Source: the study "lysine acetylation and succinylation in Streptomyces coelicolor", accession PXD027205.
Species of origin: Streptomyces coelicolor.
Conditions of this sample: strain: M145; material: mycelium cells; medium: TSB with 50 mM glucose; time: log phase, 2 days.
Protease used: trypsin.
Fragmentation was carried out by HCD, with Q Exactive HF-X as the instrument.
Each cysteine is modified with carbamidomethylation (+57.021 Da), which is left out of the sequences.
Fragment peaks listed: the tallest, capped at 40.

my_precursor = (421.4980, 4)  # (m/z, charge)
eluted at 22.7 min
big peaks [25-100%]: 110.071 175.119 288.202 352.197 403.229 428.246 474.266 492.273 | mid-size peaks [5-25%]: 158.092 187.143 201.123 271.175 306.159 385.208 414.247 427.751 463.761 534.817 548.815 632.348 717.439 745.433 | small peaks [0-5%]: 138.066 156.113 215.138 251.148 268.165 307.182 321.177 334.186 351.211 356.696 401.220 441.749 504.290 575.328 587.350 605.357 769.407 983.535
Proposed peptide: TLHPK(+42.01)VHAGILADLR (0.99)
Elemental formula: C76H127N23O20
Calculated mass: 1681.9628 Da
Matched intensity: 77%
Cleavages seen: 10 of 14
From protein: Bifunctional purine biosynthesis protein PurH (purH, Q9KY50)
Residues: 75-89
Observed mass: 1681.963 Da
Order not shown by the fragments: T1-L2, P4-H7
Fragment ions:
175.119  y1
288.202  y2
403.229  y3
474.266  y4
587.350  y5
215.138  b2
352.197  b3
428.246  b7++
463.761  b8++
983.535  b9
492.273  b9++
548.815  b10++
605.357  b11++
158.092  y1-NH3
271.175  y2-NH3
334.186  b3-H2O
187.143  a2
251.148  int LH
268.165  int PK(+42.01)
504.290  int HPK(+42.01)V
575.328  int PK(+42.01)VHA
632.348  int PK(+42.01)VHAG
110.071  imm(H)